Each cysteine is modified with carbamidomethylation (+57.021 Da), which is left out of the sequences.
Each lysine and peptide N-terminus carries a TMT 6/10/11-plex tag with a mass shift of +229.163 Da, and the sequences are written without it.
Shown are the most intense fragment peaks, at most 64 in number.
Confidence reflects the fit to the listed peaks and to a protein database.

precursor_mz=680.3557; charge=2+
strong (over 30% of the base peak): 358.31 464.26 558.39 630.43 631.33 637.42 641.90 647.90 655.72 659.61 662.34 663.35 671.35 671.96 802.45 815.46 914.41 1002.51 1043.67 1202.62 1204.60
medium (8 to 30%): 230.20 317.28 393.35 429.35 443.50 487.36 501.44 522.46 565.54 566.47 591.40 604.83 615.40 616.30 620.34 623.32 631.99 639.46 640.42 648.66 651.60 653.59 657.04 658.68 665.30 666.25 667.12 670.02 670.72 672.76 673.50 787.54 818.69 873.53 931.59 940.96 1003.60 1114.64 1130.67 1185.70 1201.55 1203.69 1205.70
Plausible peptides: {"QAEEQVEAAR": "99%"}
Theoretical neutral mass: 1358.6993 Da
Share of listed intensity explained: 26%
Bonds covered: 8 of 9
Protein match: Helicase SRCAP (SRCAP, Q6ZRS2)
Protein positions: 2334-2343
Observed mass: 1358.697 Da
Order taken from the database: V6-E7
Explained peaks: 671.35 (precursor-H2O++); 1043.67 (b7); 1002.51 (y9); 558.39 (b3); 815.46 (b5); 802.45 (y7); 358.31 (b1); 1185.70 (b9); 1003.60 (y9 isotope); 931.59 (y8); 673.50 (y6); 317.28 (y3); 1114.64 (b8); 429.35 (b2)

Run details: Taxon: Homo sapiens. Peptides were produced with trypsin as the protease. The mass spectrometer used was Orbitrap Fusion Lumos, with CID as the fragmentation method. Fragments were measured at unit resolution, so match them within 0.5 m/z.